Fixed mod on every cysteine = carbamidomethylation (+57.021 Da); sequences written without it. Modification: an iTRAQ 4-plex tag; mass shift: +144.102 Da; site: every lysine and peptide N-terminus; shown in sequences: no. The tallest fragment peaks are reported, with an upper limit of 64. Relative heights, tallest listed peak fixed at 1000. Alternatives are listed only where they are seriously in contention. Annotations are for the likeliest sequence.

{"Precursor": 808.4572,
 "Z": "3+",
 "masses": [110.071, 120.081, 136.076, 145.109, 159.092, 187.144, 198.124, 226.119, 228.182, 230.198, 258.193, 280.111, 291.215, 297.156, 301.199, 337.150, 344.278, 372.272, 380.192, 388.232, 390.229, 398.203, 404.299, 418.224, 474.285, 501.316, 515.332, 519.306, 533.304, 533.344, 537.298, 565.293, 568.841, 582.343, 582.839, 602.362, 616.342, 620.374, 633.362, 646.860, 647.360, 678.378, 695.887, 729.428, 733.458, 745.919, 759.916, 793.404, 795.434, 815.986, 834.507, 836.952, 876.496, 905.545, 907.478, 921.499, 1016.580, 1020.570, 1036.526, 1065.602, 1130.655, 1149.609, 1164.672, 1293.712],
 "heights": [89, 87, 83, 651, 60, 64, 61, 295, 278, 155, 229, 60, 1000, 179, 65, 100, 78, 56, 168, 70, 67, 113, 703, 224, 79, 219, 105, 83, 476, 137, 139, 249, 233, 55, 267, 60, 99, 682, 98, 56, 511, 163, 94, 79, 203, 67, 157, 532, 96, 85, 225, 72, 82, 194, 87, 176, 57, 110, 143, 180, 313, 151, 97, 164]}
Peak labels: 291.215 y1, 404.299 y2, 533.344 y3, 620.374 y4, 733.458 y5, 834.507 y6, 905.545 y7, 1130.655 y9, 815.986 y12^2, 258.193 b1, 418.224 b2, 565.293 b3, 678.378 b4, 793.404 b5, 1065.602 b6, 533.304 b6^2, 1164.672 b7, 582.839 b7^2, 1293.712 b8, 647.360 b8^2, 695.887 b9^2, 759.916 b10^2, 795.434 b11^2, 515.332 y3-H2O, 602.362 y4-H2O, 1016.580 y8-NH3, 836.952 b12-H2O^2, 230.198 a1, 390.229 a2, 537.298 a3, 198.124 int PQ-CO, 226.119 int PQ, 297.156 int PQA, 344.278 int KV-CO, 372.272 int KV, 388.232 int DK, 398.203 int PQAT, 501.316 int LDK, 616.342 int DKVE, 120.081 immonium F, 145.109 whole tag
Matches:
- LCFLDKVEPQATISEIK | 99%
PTMs: only the fixed ones | Chemical formula: C101[13C]9H183N24[15N]3O31S | Monoisotopic mass: 2422.3507 Da | Precursor mass error: -0.4 ppm | Share of listed intensity explained: 79% | Bond coverage: 16 of 16 | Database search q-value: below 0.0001

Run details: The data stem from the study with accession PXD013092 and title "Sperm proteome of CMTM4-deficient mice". The sample under study is from Mus musculus. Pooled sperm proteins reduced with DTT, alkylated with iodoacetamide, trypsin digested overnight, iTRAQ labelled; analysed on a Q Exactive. Conditions of this sample: material: sperm; itraq mix: Cmtm4 knockout and wild type. The protein sample was treated with trypsin for digestion. Measured on Q Exactive.